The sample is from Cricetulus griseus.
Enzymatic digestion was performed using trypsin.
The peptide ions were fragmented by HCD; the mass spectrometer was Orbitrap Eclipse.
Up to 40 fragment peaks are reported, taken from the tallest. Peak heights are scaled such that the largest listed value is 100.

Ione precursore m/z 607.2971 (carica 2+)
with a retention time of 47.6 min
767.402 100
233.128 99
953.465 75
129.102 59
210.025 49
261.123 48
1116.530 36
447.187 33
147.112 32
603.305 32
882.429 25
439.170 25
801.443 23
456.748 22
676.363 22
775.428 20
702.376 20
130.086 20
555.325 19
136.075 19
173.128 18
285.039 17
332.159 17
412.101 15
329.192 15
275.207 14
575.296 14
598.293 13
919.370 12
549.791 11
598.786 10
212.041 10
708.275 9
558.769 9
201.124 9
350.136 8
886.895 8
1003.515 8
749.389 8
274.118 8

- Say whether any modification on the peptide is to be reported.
  The answer is no.

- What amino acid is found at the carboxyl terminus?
  Lysine (K).

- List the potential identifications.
  PYADPDHASLK
Confidence in the match: confident, 99%

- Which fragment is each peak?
    129.102 y1-H2O
  130.086 y1-NH3
  136.075 imm. Y
  147.112 y1
  173.128 int SL-CO
  201.124 int SL
  233.128 a2
  261.123 b2
  332.159 b3
  350.136 int YAD
  447.187 b4
  555.325 y5
  558.769 y10++
  598.293 prec-H2O++
  598.786 prec-NH3++
  749.389 y7-H2O
  767.402 y7
  882.429 y8
  953.465 y9
  1116.530 y10

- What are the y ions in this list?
  y1, y5, y7, y8, y9 and y10.